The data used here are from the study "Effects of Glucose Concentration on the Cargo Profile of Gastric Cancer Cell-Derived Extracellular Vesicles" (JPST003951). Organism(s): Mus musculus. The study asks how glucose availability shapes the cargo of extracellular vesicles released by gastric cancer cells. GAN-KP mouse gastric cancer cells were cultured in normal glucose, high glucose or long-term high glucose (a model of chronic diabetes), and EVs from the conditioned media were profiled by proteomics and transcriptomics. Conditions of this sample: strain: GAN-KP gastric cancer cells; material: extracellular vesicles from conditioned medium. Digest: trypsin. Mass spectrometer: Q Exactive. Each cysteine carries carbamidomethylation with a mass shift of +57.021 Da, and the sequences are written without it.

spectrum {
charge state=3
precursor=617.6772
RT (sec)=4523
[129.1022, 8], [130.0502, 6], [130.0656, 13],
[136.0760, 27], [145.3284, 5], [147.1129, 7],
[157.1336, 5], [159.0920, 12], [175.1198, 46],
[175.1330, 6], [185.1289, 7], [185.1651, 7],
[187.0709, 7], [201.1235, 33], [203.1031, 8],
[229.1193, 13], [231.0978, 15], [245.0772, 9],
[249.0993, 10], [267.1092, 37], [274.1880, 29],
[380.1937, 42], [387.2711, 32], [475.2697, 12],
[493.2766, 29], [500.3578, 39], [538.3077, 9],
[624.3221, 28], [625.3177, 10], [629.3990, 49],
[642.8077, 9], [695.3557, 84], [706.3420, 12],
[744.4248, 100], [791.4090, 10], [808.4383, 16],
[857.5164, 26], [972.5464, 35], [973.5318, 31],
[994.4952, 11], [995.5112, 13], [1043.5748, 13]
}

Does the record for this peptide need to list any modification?
No, there is none to report.

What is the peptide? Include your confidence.
EHLLMALADLDELLVR
Chance of being right: 0.99
Also possible: none close

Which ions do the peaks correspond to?
m/z 157.1336: int. AL-CO
m/z 175.1198: y1
m/z 185.1289: int. AL
m/z 187.0709: int. AD
m/z 201.1235: int. DL-CO
m/z 229.1193: int. DL
m/z 245.0772: int. DE
m/z 249.0993: b2-H2O
m/z 267.1092: b2
m/z 274.1880: y2
m/z 380.1937: b3
m/z 387.2711: y3
m/z 475.2697: b4-H2O
m/z 493.2766: b4
m/z 500.3578: y4
m/z 624.3221: b5
m/z 629.3990: y5
m/z 695.3557: b6
m/z 744.4248: y6
m/z 808.4383: b7
m/z 857.5164: y7
m/z 972.5464: y8
m/z 994.4952: b9
m/z 1043.5748: y9

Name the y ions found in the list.
y1, y2, y3, y4, y5, y6, y7, y8 and y9.

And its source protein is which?
Basement membrane-specific heparan sulfate proteoglycan core protein (Hspg2, Q05793), residues 1479 to 1494.

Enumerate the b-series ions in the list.
b2, b3, b4, b5, b6, b7 and b9.